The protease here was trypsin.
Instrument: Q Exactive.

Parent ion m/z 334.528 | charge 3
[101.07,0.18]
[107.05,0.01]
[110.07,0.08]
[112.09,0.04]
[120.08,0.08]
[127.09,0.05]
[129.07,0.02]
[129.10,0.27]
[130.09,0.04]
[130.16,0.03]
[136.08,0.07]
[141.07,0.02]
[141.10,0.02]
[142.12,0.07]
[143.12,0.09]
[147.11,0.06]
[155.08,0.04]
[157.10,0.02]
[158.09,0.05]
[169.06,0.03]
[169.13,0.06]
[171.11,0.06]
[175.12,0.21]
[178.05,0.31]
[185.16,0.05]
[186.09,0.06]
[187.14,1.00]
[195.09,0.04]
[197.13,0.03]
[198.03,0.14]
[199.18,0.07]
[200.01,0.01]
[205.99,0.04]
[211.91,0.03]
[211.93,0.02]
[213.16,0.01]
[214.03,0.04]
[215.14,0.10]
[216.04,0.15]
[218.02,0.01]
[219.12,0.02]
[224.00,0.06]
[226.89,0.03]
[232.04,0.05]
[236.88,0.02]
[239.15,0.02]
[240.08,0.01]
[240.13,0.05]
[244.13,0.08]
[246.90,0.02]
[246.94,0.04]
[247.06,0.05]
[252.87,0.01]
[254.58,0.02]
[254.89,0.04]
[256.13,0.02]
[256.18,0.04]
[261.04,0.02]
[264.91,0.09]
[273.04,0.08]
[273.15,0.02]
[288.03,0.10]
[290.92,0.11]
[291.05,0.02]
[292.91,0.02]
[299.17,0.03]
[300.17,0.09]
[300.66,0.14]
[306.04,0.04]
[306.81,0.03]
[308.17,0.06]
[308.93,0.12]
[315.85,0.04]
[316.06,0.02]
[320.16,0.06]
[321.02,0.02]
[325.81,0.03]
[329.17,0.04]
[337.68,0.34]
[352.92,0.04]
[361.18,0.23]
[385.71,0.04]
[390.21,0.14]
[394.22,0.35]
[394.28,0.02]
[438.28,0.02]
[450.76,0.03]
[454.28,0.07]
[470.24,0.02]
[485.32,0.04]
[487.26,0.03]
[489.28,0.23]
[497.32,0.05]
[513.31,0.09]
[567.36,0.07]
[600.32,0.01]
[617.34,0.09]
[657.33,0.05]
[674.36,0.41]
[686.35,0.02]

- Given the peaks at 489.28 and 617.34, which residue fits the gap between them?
  The separation is 128.06, consistent with glutamine (Q) at residue mass 128.06.

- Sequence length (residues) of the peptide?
  Number of residues: 9.

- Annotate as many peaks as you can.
  101.07 immonium Q
112.09 immonium R-NH3
143.12 int. IG-CO
158.09 y1-NH3
171.11 int. IG
175.12 y1
186.09 int. GQ
187.14 a2
197.13 b2-H2O
215.14 b2
299.17 int. IGQ
300.17 y5-H2O^2
300.66 y5-NH3^2
329.17 y6-NH3^2
337.68 y6^2
361.18 y3
385.71 y7-NH3^2
394.22 y7^2
450.76 y8^2
489.28 y4
617.34 y5
657.33 y6-NH3
674.36 y6

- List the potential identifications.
  TIIGQKGER, 0.99

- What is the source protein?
  Vigilin (Hdlbp, Q8VDJ3), residues 521 to 529.

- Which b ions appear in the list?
  b2.